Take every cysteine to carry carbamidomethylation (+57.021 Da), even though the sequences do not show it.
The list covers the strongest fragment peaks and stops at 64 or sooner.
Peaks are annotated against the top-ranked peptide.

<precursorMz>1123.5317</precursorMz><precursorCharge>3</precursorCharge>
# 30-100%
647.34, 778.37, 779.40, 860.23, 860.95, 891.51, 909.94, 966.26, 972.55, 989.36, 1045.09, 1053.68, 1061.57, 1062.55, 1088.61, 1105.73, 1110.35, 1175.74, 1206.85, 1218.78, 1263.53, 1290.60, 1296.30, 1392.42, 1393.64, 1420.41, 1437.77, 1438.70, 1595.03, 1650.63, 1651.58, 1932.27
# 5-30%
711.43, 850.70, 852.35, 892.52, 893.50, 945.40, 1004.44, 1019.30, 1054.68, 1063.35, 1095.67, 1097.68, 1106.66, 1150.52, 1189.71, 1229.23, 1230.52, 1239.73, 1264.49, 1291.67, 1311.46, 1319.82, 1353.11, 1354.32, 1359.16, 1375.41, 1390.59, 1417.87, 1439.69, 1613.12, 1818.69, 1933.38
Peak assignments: y6+ (647.34) | y7+ +M (778.37) | y8+ +I (891.51) | y9+ +I (1004.44) | y10+ +G (1061.57) | y11+ +Q (1189.71) | y12+ +T (1290.60) | y13+ +F (1437.77) | y16++ +PAI (860.23) | y18++ +GN (945.40) | y19++ +S (989.36) | y20++ +E (1053.68) | y21++ +L (1110.35) | y22++ +M (1175.74) | y25++ +LED (1354.32) | b9+ (1019.30) | b10+ +M (1150.52) | b11+ +L (1263.53) | b15+ (1650.63) | b17+ +PA (1818.69) | b17++ (909.94) | b18++ +I (966.26) | b23++ (1239.73) | b24++ +I (1296.30) | b23-H2O++ (1230.52) | b25-H2O++ or b25-NH3++ (1353.11) | y8+ isotope (892.52) | y10+ isotope (1062.55) | b11+ isotope (1264.49) | y12+ isotope (1291.67) | y13+ isotope (1438.70) | b15+ isotope (1651.58)
Candidates:
- TTTNDELEDMLESGNPAIFTQGIIMETQAAK (99%)
PTMs: none
Molecular formula: C142H230N36O54S2
Intensity explained: 56%
Backbone bonds with an ion: 16 of 30
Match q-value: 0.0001
Observed mass: 3367.573 Da
Order taken from the database: T1-E6, L7-D9, G14-N15, P16-A17, E26-K31

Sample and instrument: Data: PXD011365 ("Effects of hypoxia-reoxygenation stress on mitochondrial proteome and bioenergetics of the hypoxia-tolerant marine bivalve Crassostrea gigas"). organism=Magallana gigas. The sample: material: gill mitochondria; extract: phosphoprotein-enriched mitochondrial proteins. The proteins had been digested by trypsin. How were the ions fragmented? By CID. Fragment m/z values are accurate only to about 0.5.